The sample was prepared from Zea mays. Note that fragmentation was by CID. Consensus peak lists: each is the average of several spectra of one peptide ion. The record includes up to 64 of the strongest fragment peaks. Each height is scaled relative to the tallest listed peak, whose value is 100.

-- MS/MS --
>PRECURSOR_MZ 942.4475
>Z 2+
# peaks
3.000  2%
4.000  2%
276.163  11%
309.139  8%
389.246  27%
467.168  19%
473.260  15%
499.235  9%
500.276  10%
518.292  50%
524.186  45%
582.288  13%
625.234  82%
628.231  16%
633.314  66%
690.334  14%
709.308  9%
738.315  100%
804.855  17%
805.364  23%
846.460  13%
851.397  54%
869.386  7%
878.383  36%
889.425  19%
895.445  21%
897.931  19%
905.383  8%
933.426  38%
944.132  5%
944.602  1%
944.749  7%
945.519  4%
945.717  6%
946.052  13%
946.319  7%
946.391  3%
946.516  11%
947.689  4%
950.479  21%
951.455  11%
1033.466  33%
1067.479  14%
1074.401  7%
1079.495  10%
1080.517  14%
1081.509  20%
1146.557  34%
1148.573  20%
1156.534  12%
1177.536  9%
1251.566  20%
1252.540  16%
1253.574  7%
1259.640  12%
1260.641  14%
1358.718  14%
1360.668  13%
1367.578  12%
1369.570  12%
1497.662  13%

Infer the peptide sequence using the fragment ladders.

The precursor sits at m/z 942.4475 with charge 2+, so the neutral mass is 1882.880 Da.

y series, read from the C-terminus, beginning at water plus a proton (19.018):
y ion 467.168: +448.150 = a stretch of undetermined residues
y ion 524.186: +57.018 = G
y ion 625.234: +101.048 = T
y ion 738.315: +113.081 = L/I
y ion 851.397: +113.082 = L/I
y ion 950.479: +99.082 = V
y ion 1251.566: +301.087 = possibly D + W
From: last y ion; to: whole peptide (MH+); difference: 632.32 = a stretch of undetermined residues

b fragments, read from the N-terminus, starting with one proton (1.007):
b2 276.163: +275.156 = possibly F + K
b3 389.246: +113.083 = L/I
b4 518.292: +129.046 = E
b5 633.314: +115.022 = D
b6 690.334: +57.020 = G
b7 805.364: +115.030 = D
b9 1033.466: +228.102 = possibly D + L/I, or E + V, or M + P, or N + N
b10 1146.557: +113.091 = L/I
b11 1259.640: +113.083 = L/I
b12 1360.668: +101.028 = T

Across the two ladders, b 805.364 to the complement of y 950.479: 129.05 = E

Together the steps give [275.156 Da]LEDGDEVLLTG[448.150 Da], with each open stretch written as its mass. I and L are not distinguished.

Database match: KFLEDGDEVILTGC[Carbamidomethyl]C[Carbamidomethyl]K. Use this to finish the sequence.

Gap 275.156 -> KF (275.163)
Gap 448.150 -> C[Carbamidomethyl]C[Carbamidomethyl]K (448.156)
Peptide mass: 1882.880 Da (calculated).

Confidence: 99%
Matched peaks: {"y6": 738.315, "y5": 625.234, "b5": 633.314, "y7": 851.397, "b4": 518.292, "y4": 524.186, "prec-H2O++": 933.426, "y15++": 878.383, "b10": 1146.557, "b9": 1033.466, "b3": 389.246, "b7": 805.364, "y8": 950.479, "y11": 1251.566, "y3": 467.168, "y14++": 804.855, "b6": 690.334, "b11 isotope": 1260.641, "b12": 1360.668, "b11": 1259.640, "b2": 276.163, "y9": 1079.495, "b4-H2O": 500.276, "y10-NH3": 1177.536, "b15++": 869.386}